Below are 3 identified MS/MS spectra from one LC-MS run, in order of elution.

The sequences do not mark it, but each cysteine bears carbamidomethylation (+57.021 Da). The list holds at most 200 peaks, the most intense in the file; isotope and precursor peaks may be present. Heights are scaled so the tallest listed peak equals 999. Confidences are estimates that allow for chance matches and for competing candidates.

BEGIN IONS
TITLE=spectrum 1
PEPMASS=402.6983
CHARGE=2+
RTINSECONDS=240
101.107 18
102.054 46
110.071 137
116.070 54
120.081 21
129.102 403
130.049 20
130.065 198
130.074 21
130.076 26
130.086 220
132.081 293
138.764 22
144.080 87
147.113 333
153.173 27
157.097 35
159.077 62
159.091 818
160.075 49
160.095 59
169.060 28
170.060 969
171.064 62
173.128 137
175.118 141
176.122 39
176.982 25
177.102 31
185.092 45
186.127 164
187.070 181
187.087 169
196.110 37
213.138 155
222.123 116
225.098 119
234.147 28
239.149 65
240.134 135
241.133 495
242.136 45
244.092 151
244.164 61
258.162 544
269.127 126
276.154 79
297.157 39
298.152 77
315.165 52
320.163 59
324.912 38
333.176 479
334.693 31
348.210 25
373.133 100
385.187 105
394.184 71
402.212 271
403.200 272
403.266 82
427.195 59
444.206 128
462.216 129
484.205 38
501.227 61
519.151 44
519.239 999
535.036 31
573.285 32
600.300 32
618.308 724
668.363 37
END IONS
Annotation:
101.107 → K immonium
102.054 → E immonium
129.102 → y1-H2O
130.086 → y1-NH3
147.113 → y1
157.097 → VG internal
159.077 → GE-CO internal
159.091 → W immonium
160.095 → W immonium iso1
169.060 → GE-H2O internal
187.070 → GE internal
244.092 → GEG internal
258.162 → a2
276.154 → y2
315.165 → y3-H2O
333.176 → y3
373.133 → GEGE internal
394.184 → p-NH3(2+)
444.206 → y4-H2O
462.216 → y4
501.227 → y5-H2O
519.239 → y5
600.300 → y6-H2O
618.308 → y6
Candidates, best first:
1. WVGEGEK (prob. 99%)

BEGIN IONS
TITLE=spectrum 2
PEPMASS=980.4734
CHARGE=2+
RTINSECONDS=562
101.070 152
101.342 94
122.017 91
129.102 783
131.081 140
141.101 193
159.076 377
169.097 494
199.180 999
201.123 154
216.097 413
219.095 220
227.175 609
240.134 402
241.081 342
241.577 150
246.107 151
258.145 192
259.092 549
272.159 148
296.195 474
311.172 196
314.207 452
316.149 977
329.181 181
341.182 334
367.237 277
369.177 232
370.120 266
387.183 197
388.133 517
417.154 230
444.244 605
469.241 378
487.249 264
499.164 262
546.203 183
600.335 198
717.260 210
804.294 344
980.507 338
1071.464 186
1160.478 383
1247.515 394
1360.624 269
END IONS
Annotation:
101.070 → Q immonium
131.081 → SA-CO internal
141.101 → PA-CO internal
159.076 → SA internal
169.097 → PA internal
199.180 → a2
201.123 → LS internal
216.097 → SQ internal
219.095 → y2
227.175 → b2
240.134 → EK-H2O internal
241.081 → EE-H2O internal
246.107 → SAS internal
258.145 → EK internal
259.092 → EE internal
272.159 → LSA internal
296.195 → b3-H2O
311.172 → SQL-H2O internal
314.207 → b3
316.149 → y3
329.181 → SQL internal
367.237 → b4-H2O
370.120 → EEE-H2O internal
388.133 → EEE internal
444.244 → y4
600.335 → b6
1071.464 → y9-H2O
1160.478 → y10
1247.515 → y11
1360.624 → y12
Candidates, best first:
1. LLSASQLSAEEEEEKPAE (prob. 90%)

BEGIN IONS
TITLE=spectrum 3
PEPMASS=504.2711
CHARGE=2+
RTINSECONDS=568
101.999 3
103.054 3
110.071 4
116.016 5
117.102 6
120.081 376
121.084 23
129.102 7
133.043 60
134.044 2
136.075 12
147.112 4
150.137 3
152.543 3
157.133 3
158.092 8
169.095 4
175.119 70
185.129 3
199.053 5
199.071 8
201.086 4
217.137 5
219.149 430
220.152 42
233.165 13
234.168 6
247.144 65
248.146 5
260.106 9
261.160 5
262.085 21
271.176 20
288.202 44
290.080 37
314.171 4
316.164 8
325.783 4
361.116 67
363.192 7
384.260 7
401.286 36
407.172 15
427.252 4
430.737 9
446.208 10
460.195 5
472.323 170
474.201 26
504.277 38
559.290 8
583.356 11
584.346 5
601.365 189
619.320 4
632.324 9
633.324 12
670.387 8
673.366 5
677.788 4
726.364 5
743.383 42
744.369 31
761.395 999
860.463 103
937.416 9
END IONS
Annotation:
120.081 → F immonium
121.084 → F immonium iso1
133.043 → C(cam) immonium
134.044 → C(cam) immonium iso1
157.133 → AI-CO internal
158.092 → y1-NH3
175.119 → y1
185.129 → AI internal
201.086 → EA internal
219.149 → a2
220.152 → a2 iso1
247.144 → b2
248.146 → b2 iso1
260.106 → VC internal
262.085 → CE-CO internal
271.176 → y2-NH3
288.202 → y2
290.080 → CE internal
314.171 → EAI internal
361.116 → CEA internal
384.260 → y3-NH3
401.286 → y3
407.172 → b3
427.252 → EAIL internal
430.737 → y7(2+)
472.323 → y4
474.201 → CEAI internal
583.356 → y5-H2O
601.365 → y5
743.383 → y6-H2O
744.369 → y6-NH3
761.395 → y6
860.463 → y7
Candidates, best first:
1. FVCEAILR (prob. 99%)

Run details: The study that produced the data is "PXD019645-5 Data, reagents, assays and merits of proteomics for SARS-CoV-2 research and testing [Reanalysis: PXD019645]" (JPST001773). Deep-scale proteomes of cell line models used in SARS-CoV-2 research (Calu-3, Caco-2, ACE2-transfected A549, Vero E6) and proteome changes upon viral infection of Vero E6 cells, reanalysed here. The peptides result from digestion with trypsin. Run on Orbitrap Fusion Lumos.